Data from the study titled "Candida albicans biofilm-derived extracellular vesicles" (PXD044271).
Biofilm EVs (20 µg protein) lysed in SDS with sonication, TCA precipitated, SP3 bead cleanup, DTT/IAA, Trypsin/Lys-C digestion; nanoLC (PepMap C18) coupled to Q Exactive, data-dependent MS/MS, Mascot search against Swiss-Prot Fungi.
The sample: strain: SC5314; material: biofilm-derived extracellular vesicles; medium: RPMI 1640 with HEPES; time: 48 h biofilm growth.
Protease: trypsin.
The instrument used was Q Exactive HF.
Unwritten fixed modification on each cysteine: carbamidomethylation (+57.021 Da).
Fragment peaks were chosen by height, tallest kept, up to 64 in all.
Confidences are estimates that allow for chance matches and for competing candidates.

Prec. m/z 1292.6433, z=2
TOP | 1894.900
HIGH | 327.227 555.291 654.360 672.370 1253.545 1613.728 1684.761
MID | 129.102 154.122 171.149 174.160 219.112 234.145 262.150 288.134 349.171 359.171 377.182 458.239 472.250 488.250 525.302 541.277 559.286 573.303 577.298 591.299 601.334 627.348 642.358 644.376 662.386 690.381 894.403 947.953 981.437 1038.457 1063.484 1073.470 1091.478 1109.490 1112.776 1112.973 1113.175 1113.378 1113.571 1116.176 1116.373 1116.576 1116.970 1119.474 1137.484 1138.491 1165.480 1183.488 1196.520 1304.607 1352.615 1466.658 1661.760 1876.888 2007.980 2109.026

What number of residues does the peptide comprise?
A total of 26 residues.

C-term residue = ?
Residue: lysine (K).

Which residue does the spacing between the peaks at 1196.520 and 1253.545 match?
With a residue mass of 57.021, glycine (G) matches the gap of 57.025.

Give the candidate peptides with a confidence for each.
- AFGTVTLPIAFNVGGTGSSTDLEDSK	99%

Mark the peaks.
234.145: y2 | 349.171: y3 | 591.299: y5 | 894.403: y8 | 981.437: y9 | 1038.457: y10 | 1196.520: y12 | 1253.545: y13 | 1352.615: y14 | 1466.658: y15 | 1613.728: y16 | 1684.761: y17 | 1894.900: y19 | 947.953: y19²⁺ | 2007.980: y20 | 2109.026: y21 | 219.112: b2 | 377.182: b4 | 577.298: b6 | 690.381: b7 | 129.102: y1-H2O | 1876.888: y19-H2O | 359.171: b4-H2O | 458.239: b5-H2O | 559.286: b6-H2O | 672.370: b7-H2O | 662.386: a7 | 642.358: PIAFNV internal

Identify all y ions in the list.
y2, y3, y5, y8, y9, y10, y12, y13, y14, y15, y16, y17, y19, y20 and y21.

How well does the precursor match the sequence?
Theoretical m/z = 1292.6425, thus error = +0.6 ppm.

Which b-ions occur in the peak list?
b2, b4, b6 and b7.

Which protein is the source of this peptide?
Agglutinin-like protein 1 (ALS1, Q5A8T4), residues 124 to 149.